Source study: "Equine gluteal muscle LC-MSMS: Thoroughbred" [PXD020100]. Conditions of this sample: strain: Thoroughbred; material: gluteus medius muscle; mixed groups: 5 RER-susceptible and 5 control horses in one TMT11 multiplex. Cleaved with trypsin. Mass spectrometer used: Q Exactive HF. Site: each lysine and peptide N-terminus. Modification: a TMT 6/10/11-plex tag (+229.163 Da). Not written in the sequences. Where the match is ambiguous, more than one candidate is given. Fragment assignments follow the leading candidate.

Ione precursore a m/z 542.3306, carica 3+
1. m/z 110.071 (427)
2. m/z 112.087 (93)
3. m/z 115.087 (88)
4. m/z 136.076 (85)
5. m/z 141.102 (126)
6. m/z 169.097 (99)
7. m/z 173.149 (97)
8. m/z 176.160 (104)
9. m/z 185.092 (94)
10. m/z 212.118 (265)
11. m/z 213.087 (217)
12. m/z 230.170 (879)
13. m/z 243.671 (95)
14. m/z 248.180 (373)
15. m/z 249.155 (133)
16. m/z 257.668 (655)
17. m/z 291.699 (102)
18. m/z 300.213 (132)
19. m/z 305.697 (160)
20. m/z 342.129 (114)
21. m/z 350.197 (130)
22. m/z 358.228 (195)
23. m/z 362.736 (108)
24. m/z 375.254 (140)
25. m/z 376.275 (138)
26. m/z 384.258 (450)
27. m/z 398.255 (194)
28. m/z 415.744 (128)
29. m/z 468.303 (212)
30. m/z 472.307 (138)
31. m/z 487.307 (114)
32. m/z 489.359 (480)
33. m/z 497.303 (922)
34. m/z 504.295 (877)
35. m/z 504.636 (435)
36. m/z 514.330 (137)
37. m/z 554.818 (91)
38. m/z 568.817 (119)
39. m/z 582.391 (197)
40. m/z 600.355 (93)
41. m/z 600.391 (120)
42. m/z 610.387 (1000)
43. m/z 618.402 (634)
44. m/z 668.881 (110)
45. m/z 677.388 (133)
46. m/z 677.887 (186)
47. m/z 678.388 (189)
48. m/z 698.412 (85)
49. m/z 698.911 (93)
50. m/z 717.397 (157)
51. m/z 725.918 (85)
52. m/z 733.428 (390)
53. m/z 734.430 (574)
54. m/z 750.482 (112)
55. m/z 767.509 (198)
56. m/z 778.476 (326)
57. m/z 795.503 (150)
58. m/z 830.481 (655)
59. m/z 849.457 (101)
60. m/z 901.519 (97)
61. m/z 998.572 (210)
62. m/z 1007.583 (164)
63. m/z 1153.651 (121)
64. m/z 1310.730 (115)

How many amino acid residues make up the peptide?
Its length is 10 residues.

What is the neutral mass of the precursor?
Multiplying (m/z − 1.00728) by 3 gives a neutral mass of 1623.970 Da.

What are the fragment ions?
y2 = 489.359, y3 = 618.402, y4 = 733.428, y5 = 830.481, y5(2+) = 415.744, y6 = 901.519, y7 = 998.572, b1 = 358.228, b2 = 514.330, b2(2+) = 257.668, b4(2+) = 362.736, b5 = 795.503, b5(2+) = 398.255, b7 = 1007.583, b7(2+) = 504.295, b8(2+) = 568.817, y3-18 = 600.391, b2-17 = 497.303, b2-17(2+) = 249.155, b3-17 = 610.387, b3-17(2+) = 305.697, b5-17 = 778.476, a5 = 767.509, internal PA-28 = 141.102, internal PA = 169.097, internal PD-28 = 185.092, internal PD = 213.087, internal PDE = 342.129, internal EK = 487.307, Imm-R-17 = 112.087, whole tag = 230.170

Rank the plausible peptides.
{"QRLPAPDEKI": "99%"}

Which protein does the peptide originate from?
Glycogen phosphorylase, muscle form (PYGM, P00489, Oryctolagus cuniculus), residues 833 to 842 (shared; other genes: 1).